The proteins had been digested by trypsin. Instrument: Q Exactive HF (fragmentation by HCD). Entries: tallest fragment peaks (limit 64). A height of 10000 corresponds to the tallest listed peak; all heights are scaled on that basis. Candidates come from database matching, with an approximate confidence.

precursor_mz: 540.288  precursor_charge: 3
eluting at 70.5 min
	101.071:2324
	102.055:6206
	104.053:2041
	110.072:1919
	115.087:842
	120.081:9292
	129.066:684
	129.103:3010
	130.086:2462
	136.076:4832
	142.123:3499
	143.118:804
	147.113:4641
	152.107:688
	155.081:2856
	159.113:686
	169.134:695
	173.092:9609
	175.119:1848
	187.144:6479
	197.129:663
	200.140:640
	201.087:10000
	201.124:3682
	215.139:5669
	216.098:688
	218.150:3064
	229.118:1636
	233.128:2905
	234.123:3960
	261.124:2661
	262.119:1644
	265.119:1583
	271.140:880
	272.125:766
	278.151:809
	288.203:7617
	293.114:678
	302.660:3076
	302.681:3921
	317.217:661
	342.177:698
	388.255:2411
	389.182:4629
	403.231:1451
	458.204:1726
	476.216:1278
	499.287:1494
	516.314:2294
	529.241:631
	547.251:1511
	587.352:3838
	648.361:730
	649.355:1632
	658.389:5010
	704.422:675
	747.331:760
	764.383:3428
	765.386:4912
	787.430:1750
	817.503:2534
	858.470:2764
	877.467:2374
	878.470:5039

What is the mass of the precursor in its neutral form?
Multiplying (m/z − 1.00728) by 3 gives a neutral mass of 1617.842 Da.

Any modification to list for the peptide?
No, none.

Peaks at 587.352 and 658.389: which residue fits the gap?
The step is 71.037; alanine (A) has residue mass 71.037 and matches it.

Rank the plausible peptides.
1. LTPYQSAAEAAQAVAK - 99%

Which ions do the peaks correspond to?
187.14 a2+; 102.06 immonium E; 215.14 b2+; 658.39 y7+; 136.08 immonium Y; 147.11 y1+; 389.18 int. PYQ; 587.35 y6+; 201.12 y2-NH3+; 218.15 y2+; 129.10 y1-H2O+; 858.47 y9+; 130.09 y1-NH3+; 388.26 y4+; 101.07 immonium Q; 516.31 y5+; 787.43 y8+; 547.25 int. PYQSA; 499.29 y5-NH3+; 476.22 int. PYQS; 271.14 int. AAQ; 272.13 int. AAE; 342.18 int. AAQA; 159.11 y3++; 197.13 b2-H2O+; 317.22 y3+; 200.14 y2-H2O+

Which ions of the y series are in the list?
y1, y2, y3, y4, y5, y6, y7, y8 and y9.

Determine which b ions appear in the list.
b2.

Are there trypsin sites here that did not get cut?
No, none.

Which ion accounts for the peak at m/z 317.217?
The ion observed at m/z 317.217 is y3+. It represents the last 3 residues (VAK), charge 1+.